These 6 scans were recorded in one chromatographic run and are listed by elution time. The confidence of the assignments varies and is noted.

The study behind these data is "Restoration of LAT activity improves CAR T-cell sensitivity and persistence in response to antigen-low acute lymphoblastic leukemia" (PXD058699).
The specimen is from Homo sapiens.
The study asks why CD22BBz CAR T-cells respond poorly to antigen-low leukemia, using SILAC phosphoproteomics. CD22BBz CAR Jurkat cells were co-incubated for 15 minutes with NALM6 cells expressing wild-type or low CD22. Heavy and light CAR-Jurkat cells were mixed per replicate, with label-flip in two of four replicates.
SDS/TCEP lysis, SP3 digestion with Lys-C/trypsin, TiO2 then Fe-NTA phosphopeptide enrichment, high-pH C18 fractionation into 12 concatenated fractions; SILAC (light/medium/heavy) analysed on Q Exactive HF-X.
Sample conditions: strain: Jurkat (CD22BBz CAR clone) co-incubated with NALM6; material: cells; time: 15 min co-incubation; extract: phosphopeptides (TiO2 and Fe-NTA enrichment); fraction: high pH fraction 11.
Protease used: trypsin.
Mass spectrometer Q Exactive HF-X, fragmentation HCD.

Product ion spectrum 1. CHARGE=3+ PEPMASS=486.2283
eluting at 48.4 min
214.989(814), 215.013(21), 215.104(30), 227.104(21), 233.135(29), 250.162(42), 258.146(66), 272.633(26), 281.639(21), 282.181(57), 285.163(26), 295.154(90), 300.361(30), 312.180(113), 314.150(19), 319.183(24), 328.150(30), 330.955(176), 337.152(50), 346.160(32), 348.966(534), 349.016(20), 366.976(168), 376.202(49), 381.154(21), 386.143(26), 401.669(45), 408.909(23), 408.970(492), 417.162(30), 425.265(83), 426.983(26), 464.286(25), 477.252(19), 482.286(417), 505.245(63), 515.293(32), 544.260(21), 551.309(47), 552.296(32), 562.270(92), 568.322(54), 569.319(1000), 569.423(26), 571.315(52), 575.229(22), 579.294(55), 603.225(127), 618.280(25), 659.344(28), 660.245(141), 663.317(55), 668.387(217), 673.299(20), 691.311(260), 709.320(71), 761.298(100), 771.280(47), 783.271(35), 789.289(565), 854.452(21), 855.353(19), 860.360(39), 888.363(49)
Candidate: SR(+6.02)S(+79.97)GEGEVSGLMR(+6.02) (0.98)
Matched intensity: 55%
Species: Homo sapiens
Neutral mass: 1455.663 Da
Ions assigned:
214.989(814) <?>, 215.013(21) <?>, 215.104(30) <?>, 227.104(21) <?>, 233.135(29) <b_2-NH3+>, 250.162(42) <b_2+>, 258.146(66) <int. SGL>, 272.633(26) <?>, 281.639(21) <b_6-H3PO4++>, 282.181(57) <?>, 285.163(26) <y_5++>, 295.154(90) <y_2-NH3+>, 300.361(30) <?>, 312.180(113) <y_2+>, 314.150(19) <?>, 319.183(24) <b_3-H3PO4+>, 328.150(30) <?>, 330.955(176) <?>, 337.152(50) <?>, 346.160(32) <b_7-H3PO4++>, 348.966(534) <?>, 349.016(20) <?>, 366.976(168) <?>, 376.202(49) <b_4-H3PO4+>, 381.154(21) <?>, 386.143(26) <b_7-H2O++>, 401.669(45) <?>, 408.909(23) <?>, 408.970(492) <?>, 417.162(30) <b_3+>, 425.265(83) <y_3+>, 426.983(26) <?>, 464.286(25) <?>, 477.252(19) <?>, 482.286(417) <y_4+>, 505.245(63) <b_5-H3PO4+>, 515.293(32) <?>, 544.260(21) <?>, 551.309(47) <y_5-H2O+>, 552.296(32) <y_5-NH3+>, 562.270(92) <b_6-H3PO4+>, 568.322(54) <?>, 569.319(1000) <y_5+>, 569.423(26) <?>, 571.315(52) <?>, 575.229(22) <a_5+>, 579.294(55) <?>, 603.225(127) <b_5+>, 618.280(25) <?>, 659.344(28) <?>, 660.245(141) <b_6+>, 663.317(55) <?>, 668.387(217) <y_6+>, 673.299(20) <?>, 691.311(260) <b_7-H3PO4+>, 709.320(71) <?>, 761.298(100) <a_7+>, 771.280(47) <b_7-H2O+>, 783.271(35) <?>, 789.289(565) <b_7+>, 854.452(21) <y_8+>, 855.353(19) <?>, 860.360(39) <a_8+>, 888.363(49) <b_8+>

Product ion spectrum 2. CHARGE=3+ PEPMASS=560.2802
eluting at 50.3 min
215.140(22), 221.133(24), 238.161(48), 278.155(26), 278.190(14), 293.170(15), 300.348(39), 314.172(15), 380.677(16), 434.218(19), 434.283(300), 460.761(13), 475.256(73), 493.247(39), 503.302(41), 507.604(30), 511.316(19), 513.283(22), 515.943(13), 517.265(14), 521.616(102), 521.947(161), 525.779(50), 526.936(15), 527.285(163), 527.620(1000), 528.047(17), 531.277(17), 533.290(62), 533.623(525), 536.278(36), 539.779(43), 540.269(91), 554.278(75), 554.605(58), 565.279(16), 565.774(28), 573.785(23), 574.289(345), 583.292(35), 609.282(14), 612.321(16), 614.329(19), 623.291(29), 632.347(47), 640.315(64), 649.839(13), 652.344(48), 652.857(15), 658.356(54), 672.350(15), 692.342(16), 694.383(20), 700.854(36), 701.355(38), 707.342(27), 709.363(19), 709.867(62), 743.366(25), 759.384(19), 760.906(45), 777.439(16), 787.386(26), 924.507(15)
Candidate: R(+6.02)DNTFFR(+6.02)ES(+79.97)PVGR(+6.02) (0.99)
Matched intensity: 56%
Species: Homo sapiens
Neutral mass: 1677.819 Da
Ions assigned:
215.140(22) <?>, 221.133(24) <y_2-NH3+>, 238.161(48) <y_2+>, 278.155(26) <b_2+>, 278.190(14) <?>, 293.170(15) <?>, 300.348(39) <?>, 314.172(15) <?>, 380.677(16) <?>, 434.218(19) <?>, 434.283(300) <y_4+>, 460.761(13) <?>, 475.256(73) <b_7++>, 493.247(39) <b_4+>, 503.302(41) <y_5-H3PO4+>, 507.604(30) <?>, 511.316(19) <?>, 513.283(22) <?>, 515.943(13) <?>, 517.265(14) <?>, 521.616(102) <?>, 521.947(161) <?>, 525.779(50) <?>, 526.936(15) <?>, 527.285(163) <?>, 527.620(1000) <parent-H3PO4+++>, 528.047(17) <?>, 531.277(17) <?>, 533.290(62) <?>, 533.623(525) <?>, 536.278(36) <?>, 539.779(43) <b_8++>, 540.269(91) <?>, 554.278(75) <parent-H2O+++>, 554.605(58) <parent-NH3+++>, 565.279(16) <?>, 565.774(28) <?>, 573.785(23) <?>, 574.289(345) <b_9-H3PO4++>, 583.292(35) <?>, 609.282(14) <?>, 612.321(16) <a_5+>, 614.329(19) <?>, 623.291(29) <b_5-NH3+>, 632.347(47) <y_6-H3PO4+>, 640.315(64) <b_5+>, 649.839(13) <?>, 652.344(48) <?>, 652.857(15) <?>, 658.356(54) <?>, 672.350(15) <b_11-H3PO4++>, 692.342(16) <y_11-H2O++>, 694.383(20) <?>, 700.854(36) <b_12-H3PO4++>, 701.355(38) <b_12-H3PO4++ M+1>, 707.342(27) <?>, 709.363(19) <?>, 709.867(62) <y_12-H3PO4++>, 743.366(25) <?>, 759.384(19) <?>, 760.906(45) <?>, 777.439(16) <?>, 787.386(26) <b_6+>, 924.507(15) <?>

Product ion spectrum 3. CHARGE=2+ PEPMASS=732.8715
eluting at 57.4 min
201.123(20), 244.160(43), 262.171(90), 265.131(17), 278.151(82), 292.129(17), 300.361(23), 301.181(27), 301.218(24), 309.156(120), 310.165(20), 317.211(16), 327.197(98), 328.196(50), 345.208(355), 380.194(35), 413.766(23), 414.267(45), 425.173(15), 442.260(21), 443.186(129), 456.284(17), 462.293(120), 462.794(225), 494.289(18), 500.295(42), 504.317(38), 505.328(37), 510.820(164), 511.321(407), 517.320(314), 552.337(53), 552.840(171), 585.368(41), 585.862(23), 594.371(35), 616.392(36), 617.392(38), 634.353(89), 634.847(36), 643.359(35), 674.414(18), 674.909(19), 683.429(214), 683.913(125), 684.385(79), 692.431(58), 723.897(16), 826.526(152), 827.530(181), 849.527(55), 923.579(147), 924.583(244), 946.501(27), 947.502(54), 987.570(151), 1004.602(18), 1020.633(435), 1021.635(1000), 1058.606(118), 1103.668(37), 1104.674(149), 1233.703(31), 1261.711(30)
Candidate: not identified
Neutral mass: 1463.728 Da

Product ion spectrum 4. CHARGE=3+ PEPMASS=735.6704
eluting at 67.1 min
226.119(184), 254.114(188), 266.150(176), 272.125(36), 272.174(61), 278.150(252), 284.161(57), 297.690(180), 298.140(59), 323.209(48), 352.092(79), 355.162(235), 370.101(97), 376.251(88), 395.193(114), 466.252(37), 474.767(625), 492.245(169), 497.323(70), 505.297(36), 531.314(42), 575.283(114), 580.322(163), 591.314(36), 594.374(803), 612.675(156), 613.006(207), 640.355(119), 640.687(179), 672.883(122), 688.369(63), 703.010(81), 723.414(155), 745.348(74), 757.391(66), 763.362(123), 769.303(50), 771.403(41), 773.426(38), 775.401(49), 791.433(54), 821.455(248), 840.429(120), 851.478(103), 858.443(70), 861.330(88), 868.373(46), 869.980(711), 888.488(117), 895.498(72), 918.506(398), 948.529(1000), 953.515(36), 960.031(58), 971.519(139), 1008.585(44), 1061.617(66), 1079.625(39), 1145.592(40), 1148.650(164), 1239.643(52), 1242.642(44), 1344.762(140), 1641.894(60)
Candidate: S(+79.97)PSEAADEVC(+57.02)ALEEK(+4.03)EPQK(+4.03) (0.85); or none of these (0.15)
Matched intensity: 9%
Species: Homo sapiens
Neutral mass: 2203.989 Da
Ions assigned:
226.119(184) <?>, 254.114(188) <b_3-H3PO4+>, 266.150(176) <?>, 272.125(36) <?>, 272.174(61) <?>, 278.150(252) <?>, 284.161(57) <?>, 297.690(180) <?>, 298.140(59) <?>, 323.209(48) <?>, 352.092(79) <b_3+>, 355.162(235) <?>, 370.101(97) <?>, 376.251(88) <y_3+>, 395.193(114) <?>, 466.252(37) <?>, 474.767(625) <?>, 492.245(169) <?>, 497.323(70) <?>, 505.297(36) <y_4+>, 531.314(42) <y_9-H2O++>, 575.283(114) <?>, 580.322(163) <?>, 591.314(36) <?>, 594.374(803) <?>, 612.675(156) <?>, 613.006(207) <?>, 640.355(119) <?>, 640.687(179) <?>, 672.883(122) <?>, 688.369(63) <?>, 703.010(81) <parent-H3PO4+++>, 723.414(155) <?>, 745.348(74) <?>, 757.391(66) <?>, 763.362(123) <?>, 769.303(50) <b_8-H3PO4+>, 771.403(41) <?>, 773.426(38) <?>, 775.401(49) <?>, 791.433(54) <?>, 821.455(248) <?>, 840.429(120) <?>, 851.478(103) <?>, 858.443(70) <?>, 861.330(88) <?>, 868.373(46) <b_9-H3PO4+>, 869.980(711) <?>, 888.488(117) <?>, 895.498(72) <y_7+>, 918.506(398) <?>, 948.529(1000) <?>, 953.515(36) <?>, 960.031(58) <?>, 971.519(139) <?>, 1008.585(44) <y_8+>, 1061.617(66) <y_9-H2O+>, 1079.625(39) <y_9+>, 1145.592(40) <?>, 1148.650(164) <?>, 1239.643(52) <y_10+>, 1242.642(44) <?>, 1344.762(140) <?>, 1641.894(60) <?>

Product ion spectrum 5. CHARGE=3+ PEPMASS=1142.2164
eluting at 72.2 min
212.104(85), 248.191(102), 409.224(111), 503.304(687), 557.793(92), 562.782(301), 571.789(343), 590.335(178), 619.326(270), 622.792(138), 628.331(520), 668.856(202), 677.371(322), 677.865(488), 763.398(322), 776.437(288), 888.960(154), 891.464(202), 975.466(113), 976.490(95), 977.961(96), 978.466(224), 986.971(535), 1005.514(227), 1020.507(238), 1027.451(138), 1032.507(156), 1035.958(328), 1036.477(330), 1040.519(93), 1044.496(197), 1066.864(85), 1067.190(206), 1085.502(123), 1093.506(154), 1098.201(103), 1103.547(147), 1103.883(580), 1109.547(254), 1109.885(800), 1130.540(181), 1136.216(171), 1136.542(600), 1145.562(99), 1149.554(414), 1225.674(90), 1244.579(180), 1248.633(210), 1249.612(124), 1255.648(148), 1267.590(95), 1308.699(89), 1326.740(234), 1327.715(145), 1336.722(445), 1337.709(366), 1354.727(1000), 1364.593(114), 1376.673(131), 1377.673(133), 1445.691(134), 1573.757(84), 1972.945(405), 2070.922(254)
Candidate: EPGR(+6.02)PTPTYHLVPNTSQS(+79.97)QVEEDVSSPPQR(+6.02) (0.80); or EPGR(+6.02)PTPTYHLVPNTS(+79.97)QSQVEEDVSSPPQR(+6.02) (0.15)
The doubt is over which residue is modified.
Species: Homo sapiens
Neutral mass: 3423.627 Da
Ions assigned, taking the likeliest candidate:
212.104(85) <int. PN>, 248.191(102) <?>, 409.224(111) <?>, 503.304(687) <y_4+>, 557.793(92) <?>, 562.782(301) <b_10-H2O++>, 571.789(343) <b_10++>, 590.335(178) <y_5+>, 619.326(270) <b_11-H2O++>, 622.792(138) <?>, 628.331(520) <b_11++>, 668.856(202) <b_12-H2O++>, 677.371(322) <y_6+>, 677.865(488) <b_12++>, 763.398(322) <?>, 776.437(288) <y_7+>, 888.960(154) <?>, 891.464(202) <y_8+>, 975.466(113) <?>, 976.490(95) <?>, 977.961(96) <?>, 978.466(224) <?>, 986.971(535) <y_18-H3PO4++>, 1005.514(227) <b_9+>, 1020.507(238) <y_9+>, 1027.451(138) <y_18-NH3++>, 1032.507(156) <?>, 1035.958(328) <y_18++>, 1036.477(330) <?>, 1040.519(93) <?>, 1044.496(197) <?>, 1066.864(85) <?>, 1067.190(206) <?>, 1085.502(123) <y_19++>, 1093.506(154) <?>, 1098.201(103) <?>, 1103.547(147) <?>, 1103.883(580) <?>, 1109.547(254) <parent-H3PO4+++>, 1109.885(800) <parent-H3PO4+++ M+1>, 1130.540(181) <?>, 1136.216(171) <parent-H2O+++>, 1136.542(600) <parent-NH3+++>, 1145.562(99) <?>, 1149.554(414) <y_10+>, 1225.674(90) <?>, 1244.579(180) <?>, 1248.633(210) <y_11+>, 1249.612(124) <?>, 1255.648(148) <b_11+>, 1267.590(95) <b_22++>, 1308.699(89) <?>, 1326.740(234) <?>, 1327.715(145) <?>, 1336.722(445) <b_12-H2O+>, 1337.709(366) <b_12-NH3+>, 1354.727(1000) <b_12+>, 1364.593(114) <?>, 1376.673(131) <y_12+>, 1377.673(133) <y_12+ M+1>, 1445.691(134) <y_13-H3PO4+>, 1573.757(84) <y_14-H3PO4+>, 1972.945(405) <y_18-H3PO4+>, 2070.922(254) <y_18+>

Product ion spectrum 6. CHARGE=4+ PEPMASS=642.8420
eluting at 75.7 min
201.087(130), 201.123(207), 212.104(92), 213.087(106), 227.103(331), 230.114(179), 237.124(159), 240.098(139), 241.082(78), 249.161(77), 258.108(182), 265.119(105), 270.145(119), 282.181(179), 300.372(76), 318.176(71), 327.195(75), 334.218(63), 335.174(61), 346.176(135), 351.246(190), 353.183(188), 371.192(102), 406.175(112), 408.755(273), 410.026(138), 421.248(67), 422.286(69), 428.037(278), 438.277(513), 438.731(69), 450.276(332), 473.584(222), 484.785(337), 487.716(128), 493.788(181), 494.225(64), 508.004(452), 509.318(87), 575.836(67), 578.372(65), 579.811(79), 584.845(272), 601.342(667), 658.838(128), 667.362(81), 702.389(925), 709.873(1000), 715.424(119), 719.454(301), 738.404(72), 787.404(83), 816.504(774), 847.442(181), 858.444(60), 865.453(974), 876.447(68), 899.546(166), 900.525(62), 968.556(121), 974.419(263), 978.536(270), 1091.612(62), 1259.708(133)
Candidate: QEPS(+79.97)PK(+4.03)PNNK(+4.03)TPAILYTYSGLR(+6.02) (0.50); or QEPSPK(+4.03)PNNK(+4.03)T(+79.97)PAILYTYSGLR(+6.02) (0.40)
The doubt is over which residue is modified.
Species: Homo sapiens
Neutral mass: 2567.339 Da
Ions assigned, taking the likeliest candidate:
201.087(130) <?>, 201.123(207) <?>, 212.104(92) <?>, 213.087(106) <?>, 227.103(331) <?>, 230.114(179) <a_2+>, 237.124(159) <?>, 240.098(139) <b_2-H2O+>, 241.082(78) <b_2-NH3+>, 249.161(77) <?>, 258.108(182) <b_2+>, 265.119(105) <?>, 270.145(119) <int. TPA>, 282.181(179) <int. PAI>, 300.372(76) <?>, 318.176(71) <?>, 327.195(75) <?>, 334.218(63) <y_3-NH3+>, 335.174(61) <?>, 346.176(135) <?>, 351.246(190) <y_3+>, 353.183(188) <?>, 371.192(102) <?>, 406.175(112) <?>, 408.755(273) <?>, 410.026(138) <?>, 421.248(67) <y_4-NH3+>, 422.286(69) <?>, 428.037(278) <?>, 438.277(513) <y_4+>, 438.731(69) <?>, 450.276(332) <?>, 473.584(222) <?>, 484.785(337) <?>, 487.716(128) <?>, 493.788(181) <?>, 494.225(64) <?>, 508.004(452) <?>, 509.318(87) <?>, 575.836(67) <?>, 578.372(65) <?>, 579.811(79) <?>, 584.845(272) <?>, 601.342(667) <y_5+>, 658.838(128) <?>, 667.362(81) <?>, 702.389(925) <y_6+>, 709.873(1000) <?>, 715.424(119) <?>, 719.454(301) <?>, 738.404(72) <?>, 787.404(83) <b_14-NH3++>, 816.504(774) <?>, 847.442(181) <y_7-H2O+>, 858.444(60) <?>, 865.453(974) <y_7+>, 876.447(68) <?>, 899.546(166) <?>, 900.525(62) <?>, 968.556(121) <?>, 974.419(263) <?>, 978.536(270) <y_8+>, 1091.612(62) <y_9+>, 1259.708(133) <y_11+>